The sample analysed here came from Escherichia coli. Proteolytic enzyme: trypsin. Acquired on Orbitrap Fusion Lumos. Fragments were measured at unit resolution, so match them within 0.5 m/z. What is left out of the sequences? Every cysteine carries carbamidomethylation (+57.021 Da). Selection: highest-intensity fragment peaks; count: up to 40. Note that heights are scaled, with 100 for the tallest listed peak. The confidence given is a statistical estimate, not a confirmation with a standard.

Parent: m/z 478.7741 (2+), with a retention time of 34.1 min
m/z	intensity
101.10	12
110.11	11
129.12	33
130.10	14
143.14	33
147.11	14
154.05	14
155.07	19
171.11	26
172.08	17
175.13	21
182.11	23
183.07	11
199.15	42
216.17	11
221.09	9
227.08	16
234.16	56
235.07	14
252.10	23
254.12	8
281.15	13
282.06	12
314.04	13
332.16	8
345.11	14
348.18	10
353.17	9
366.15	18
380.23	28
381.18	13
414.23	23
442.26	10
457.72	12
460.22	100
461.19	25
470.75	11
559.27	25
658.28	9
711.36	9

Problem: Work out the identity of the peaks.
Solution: 101.10 = a1, 129.12 = y1-H2O, 147.11 = y1, 182.11 = b2-H2O, 216.17 = y2-H2O, 234.16 = y2, 281.15 = b3-H2O, 345.11 = y3-H2O, 380.23 = b4-H2O, 442.26 = y4-H2O, 460.22 = y4, 461.19 = y4 iso1, 559.27 = y5, 658.28 = y6

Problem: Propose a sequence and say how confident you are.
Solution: QAVVVPESK - almost certain, 99%

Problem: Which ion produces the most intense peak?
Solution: That's y4 at m/z 460.22, in other words the last 4 residues (PESK), charge 1+.

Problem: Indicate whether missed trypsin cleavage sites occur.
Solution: The peptide contains none.

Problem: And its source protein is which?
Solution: Magnesium and cobalt efflux protein CorC (corC, P0AE80), residues 141 to 149.